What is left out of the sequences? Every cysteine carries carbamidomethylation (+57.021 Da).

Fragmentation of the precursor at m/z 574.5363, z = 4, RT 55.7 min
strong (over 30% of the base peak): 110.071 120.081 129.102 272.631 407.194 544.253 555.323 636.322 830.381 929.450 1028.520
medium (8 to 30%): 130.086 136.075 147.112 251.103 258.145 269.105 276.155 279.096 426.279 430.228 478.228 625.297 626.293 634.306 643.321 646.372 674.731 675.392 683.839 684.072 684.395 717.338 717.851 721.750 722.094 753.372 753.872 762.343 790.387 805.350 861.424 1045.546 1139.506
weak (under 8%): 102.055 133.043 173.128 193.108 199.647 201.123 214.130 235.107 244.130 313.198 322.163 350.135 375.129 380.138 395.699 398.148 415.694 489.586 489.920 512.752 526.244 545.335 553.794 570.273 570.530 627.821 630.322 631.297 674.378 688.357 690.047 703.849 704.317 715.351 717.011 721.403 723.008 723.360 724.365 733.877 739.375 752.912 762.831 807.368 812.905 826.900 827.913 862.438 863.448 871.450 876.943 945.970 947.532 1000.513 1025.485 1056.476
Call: GRVIECDVVKDYAFVHMEK, 99%
Elemental formula: C101H159N27O30S2 | Mass error: -1.2 ppm | Matched intensity: 75% | Backbone bonds with an ion: 17 of 18 | Source protein: RNA-binding protein 14 (RBM14, Q96PK6) | Protein positions: 103-121 | Protein's organism: Homo sapiens | Neutral mass: 2294.116 Da | Residues the ladder does not order: G1-R2
Peak labels: 129.102 (y1-18) | 120.081 (F immonium) | 830.381 (b7) | 544.253 (y4) | 1028.520 (b9) | 110.071 (H immonium) | 555.323 (b5) | 636.322 (b11^2) | 407.194 (y3) | 272.631 (y4^2) | 929.450 (b8) | 643.321 (y5) | 790.387 (y6) | 136.075 (Y immonium) | 147.112 (y1) | 426.279 (b4) | 634.306 (y10^2) | 130.086 (y1-17) | 753.872 (b13^2 13C) | 269.105 (int HM) | 717.851 (b12^2) | 1139.506 (y9) | 683.839 (y11^2) | 625.297 (y10-18^2) | 753.372 (b13^2) | 861.424 (y7) | 478.228 (int KDYA) | 251.103 (int DY-28) | 258.145 (y2-18) | 626.293 (y5-17) | 276.155 (y2) | 279.096 (int DY) | 102.055 (E immonium) | 395.699 (y6^2) | 350.135 (int DYA) | 322.163 (y5^2) | 398.148 (int HME) | 724.365 (y12-18^2) | 133.043 (C(cam) immonium) | 415.694 (b7^2) | 313.198 (b3) | 715.351 (b6) | 244.130 (int KD) | 717.011 (b18^3) | 630.322 (b16^3) | 214.130 (b2) | 526.244 (y4-18) | 512.752 (y8^2) | 235.107 (int YA) | 826.900 (b14^2) | 375.129 (int CDV) | 380.138 (int HME-18)

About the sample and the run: The sample originates from Homo sapiens. Recorded for this sample: extract: whole proteome; method: triplex SILAC (light/medium/heavy), basic reversed-phase fractionation, Q Exactive; silac mix: light lenalidomide 1 uM, medium lenalidomide 10 uM, heavy DMSO; fraction: 07. Enzyme: trypsin. The peptide ions were fragmented by HCD.